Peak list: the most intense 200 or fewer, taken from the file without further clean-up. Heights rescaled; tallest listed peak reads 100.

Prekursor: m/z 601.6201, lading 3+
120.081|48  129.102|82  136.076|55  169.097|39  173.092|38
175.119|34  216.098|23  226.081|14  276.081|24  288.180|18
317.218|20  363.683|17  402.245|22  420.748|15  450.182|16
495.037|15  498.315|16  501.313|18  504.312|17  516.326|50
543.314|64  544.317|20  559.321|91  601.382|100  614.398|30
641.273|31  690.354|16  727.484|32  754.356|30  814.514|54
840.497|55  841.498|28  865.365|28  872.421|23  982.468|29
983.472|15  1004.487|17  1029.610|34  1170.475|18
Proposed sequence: AAVM[Oxidation]HDILDMM[Oxidation]PEGIK, probability 75%; AAVM[Oxidation]HDILDM[Oxidation]MPEGIK, probability 15%
These differ only in where the modification sits.
Protein: Pre-mRNA-processing-splicing factor 8 (PRPF8, Q6P2Q9)
Position in protein: 687-702
Species: Homo sapiens
Peak identities (first sequence): {"129.10": "y1-H2O", "543.31": "y5", "641.27": "b6", "754.36": "b7", "982.47": "b9", "872.42": "y8-CH4SO", "317.22": "y3", "544.32": "y5 M+1", "690.35": "y6", "983.47": "b9 M+1"}

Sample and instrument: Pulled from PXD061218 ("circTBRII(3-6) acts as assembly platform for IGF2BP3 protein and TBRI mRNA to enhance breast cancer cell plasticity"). Sample origin: Homo sapiens. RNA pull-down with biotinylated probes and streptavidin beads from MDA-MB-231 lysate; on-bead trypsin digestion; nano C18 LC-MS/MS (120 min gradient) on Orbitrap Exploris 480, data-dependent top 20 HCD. The sample: strain: MDA-MB-231; material: cell lysate; extract: RNA pull-down with biotinylated antisense probe, on-bead tryptic digest. Digested with trypsin. Run on Orbitrap Exploris 480, fragmented with HCD.